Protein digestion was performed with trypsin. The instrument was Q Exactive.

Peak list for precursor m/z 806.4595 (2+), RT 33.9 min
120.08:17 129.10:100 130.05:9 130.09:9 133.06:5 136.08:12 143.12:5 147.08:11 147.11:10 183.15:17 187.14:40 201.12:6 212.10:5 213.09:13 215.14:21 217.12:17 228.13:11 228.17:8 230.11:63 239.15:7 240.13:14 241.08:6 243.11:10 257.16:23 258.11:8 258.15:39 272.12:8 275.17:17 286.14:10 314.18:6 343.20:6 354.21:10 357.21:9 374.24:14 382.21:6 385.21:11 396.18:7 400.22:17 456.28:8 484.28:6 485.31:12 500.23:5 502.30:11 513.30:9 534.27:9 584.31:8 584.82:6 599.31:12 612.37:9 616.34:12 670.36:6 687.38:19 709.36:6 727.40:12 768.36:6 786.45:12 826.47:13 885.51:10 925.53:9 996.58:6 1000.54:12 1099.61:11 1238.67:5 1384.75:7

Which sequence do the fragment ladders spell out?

In neutral form, the 2+ precursor at m/z 806.4595 has a mass of 1610.904 Da.

For the y series, read from the C-terminus and start from water plus a proton (19.018):
y1 147.11: +128.09 = K
y2 275.17: +128.06 = Q
y3 374.24: +99.07 = V
y ion 502.30: +128.06 = a gap that may be Q, or A + G (this step gives no order)
y ion 616.34: +114.04 = N
y ion 687.38: +71.04 = A
y ion 786.45: +99.07 = V
y ion 885.51: +99.06 = V
y ion 1000.54: +115.03 = D
y ion 1099.61: +99.07 = V
y ion 1384.75: +285.14 = a gap that may be E + R, or V + W (this step gives no order)
The gap from the last y ion to the whole peptide (MH+) is 227.16, which corresponds to a gap that may be K + V (this step gives no order)

b ladder from the N-terminus, baseline proton = 1.007:
b2 228.17: +227.16 = a gap that may be K + V (this step gives no order)
b4 400.22: +172.05 = a gap that may be D + G (this step gives no order)
b5 513.30: +113.08 = L/I
b6 612.37: +99.07 = V
b7 727.40: +115.03 = D
b8 826.47: +99.07 = V
b9 925.53: +99.06 = V
b10 996.58: +71.05 = A
b ion 1238.67: +242.09 = a gap that may be N + Q (this step gives no order)
(MH+ - H2O) less the final b ion: 355.23 = an unresolved gap

Sequence with mass gaps: (227.16 Da)(172.05 Da)LVDVVAN(128.06 Da)VQK. L stands for leucine or isoleucine, which have the same mass.

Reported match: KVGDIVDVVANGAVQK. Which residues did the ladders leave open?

227.16 = KV (calculated 227.163)
172.05 = GD (calculated 172.048)
128.06 = GA (calculated 128.059)
Total: 1610.899 Da calculated, 1610.904 Da from the precursor.

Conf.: 0.99
Ions assigned: y1 at 147.11 | y2 at 275.17 | y3 at 374.24 | y5 at 502.30 | y6 at 616.34 | y7 at 687.38 | y8 at 786.45 | y9 at 885.51 | y10 at 1000.54 | y11 at 1099.61 | y14 at 1384.75 | b2 at 228.17 | b4 at 400.22 | b5 at 513.30 | b6 at 612.37 | b7 at 727.40 | b8 at 826.47 | b9 at 925.53 | b10 at 996.58 | b13 at 1238.67 | y1-18 at 129.10 | y1-17 at 130.09 | y2-18 at 257.16 | y2-17 at 258.15 | y3-17 at 357.21 | y7-17 at 670.36 | b4-18 at 382.21 | a5 at 485.31 | int. GAV at 228.13 | int. ANG at 243.11 | int. VGD at 272.12 | int. GDI at 286.14 | int. VGDI at 385.21